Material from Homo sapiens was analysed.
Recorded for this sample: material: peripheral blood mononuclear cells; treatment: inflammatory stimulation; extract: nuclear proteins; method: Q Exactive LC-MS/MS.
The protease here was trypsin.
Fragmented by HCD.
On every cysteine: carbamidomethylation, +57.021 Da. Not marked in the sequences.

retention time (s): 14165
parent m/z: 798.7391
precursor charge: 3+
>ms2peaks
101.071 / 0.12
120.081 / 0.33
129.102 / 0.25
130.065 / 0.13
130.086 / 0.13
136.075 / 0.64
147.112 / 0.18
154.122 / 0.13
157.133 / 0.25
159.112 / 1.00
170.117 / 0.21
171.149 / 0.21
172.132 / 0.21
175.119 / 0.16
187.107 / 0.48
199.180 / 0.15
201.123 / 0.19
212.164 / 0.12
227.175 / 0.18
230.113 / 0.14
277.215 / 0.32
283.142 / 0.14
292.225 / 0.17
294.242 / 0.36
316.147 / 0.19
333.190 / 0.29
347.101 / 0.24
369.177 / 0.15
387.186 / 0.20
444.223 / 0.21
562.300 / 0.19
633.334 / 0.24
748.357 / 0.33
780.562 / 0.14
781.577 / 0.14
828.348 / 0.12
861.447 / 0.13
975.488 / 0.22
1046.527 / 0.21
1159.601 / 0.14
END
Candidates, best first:
- SVEALCDAYIILANLDATQWK (99%)
Chemical formula: C107H168N26O34S
Calculated mass: 2393.1937 Da
Error: +0.7 ppm
Intensity explained: 66%
Protein match: Serine-protein kinase ATM (ATM, Q13315)
Residues: 2619-2639
Order taken from the database: S1-V2, L5-I11, T18-Q19
What each peak is: 101.07 -> imm Q, 129.10 -> y_1-H2O, 130.09 -> y_1-NH3, 136.08 -> imm Y, 147.11 -> y_1, 159.11 -> a_2, 187.11 -> b_2, 199.18 -> int. II-CO, 227.18 -> int. II, 230.11 -> int. TQ, 316.15 -> b_3, 333.19 -> y_2, 347.10 -> int. CDA, 369.18 -> b_4-H2O, 387.19 -> b_4, 444.22 -> y_3-NH3, 562.30 -> y_4, 633.33 -> y_5, 748.36 -> y_6, 828.35 -> b_8-H2O, 861.45 -> y_7, 975.49 -> y_8, 1046.53 -> y_9, 1159.60 -> y_10